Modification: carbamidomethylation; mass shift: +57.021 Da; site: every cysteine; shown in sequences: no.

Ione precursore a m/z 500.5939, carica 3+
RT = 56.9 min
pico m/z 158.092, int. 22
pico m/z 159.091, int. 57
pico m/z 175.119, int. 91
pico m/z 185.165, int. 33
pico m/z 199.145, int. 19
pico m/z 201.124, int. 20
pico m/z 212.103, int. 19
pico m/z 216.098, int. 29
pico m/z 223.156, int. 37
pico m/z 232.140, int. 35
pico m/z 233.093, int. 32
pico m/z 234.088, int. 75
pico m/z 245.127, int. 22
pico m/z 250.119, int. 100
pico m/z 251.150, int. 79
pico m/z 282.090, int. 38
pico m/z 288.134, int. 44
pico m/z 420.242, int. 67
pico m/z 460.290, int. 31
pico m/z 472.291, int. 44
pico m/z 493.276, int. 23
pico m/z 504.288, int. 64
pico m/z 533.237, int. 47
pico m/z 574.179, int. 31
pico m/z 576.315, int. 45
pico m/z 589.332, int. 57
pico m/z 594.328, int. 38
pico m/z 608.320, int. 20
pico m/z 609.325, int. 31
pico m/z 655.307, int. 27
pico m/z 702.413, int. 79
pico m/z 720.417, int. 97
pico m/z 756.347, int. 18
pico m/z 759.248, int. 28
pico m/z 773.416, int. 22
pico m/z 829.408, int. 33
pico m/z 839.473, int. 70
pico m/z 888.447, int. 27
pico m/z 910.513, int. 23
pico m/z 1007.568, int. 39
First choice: NYTNPAHLETIAR
How sure: 0.99
Not ruled out: -
Modified residues: none
Formula: C65H102N20O21
Monoisotopic mass: 1498.7528 Da
Precursor error: +4.7 ppm
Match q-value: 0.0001
Taxon: Bombyx mori
Precursor neutral mass: 1498.760 Da
Peak labels:
y1	175.119
y4	460.290
y5	589.332
y6	702.413
y7	839.473
y7++	420.242
y8	910.513
y9	1007.568
y9++	504.288
y1-NH3	158.092
a2	250.119

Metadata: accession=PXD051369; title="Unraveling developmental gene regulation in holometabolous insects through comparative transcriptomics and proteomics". Species: Bombyx mori. Recorded for this sample: material: whole animal; time: egg, freshly laid (white); stage: egg. Protease used: trypsin. Mass spectrometer Orbitrap Exploris 480, fragmentation HCD.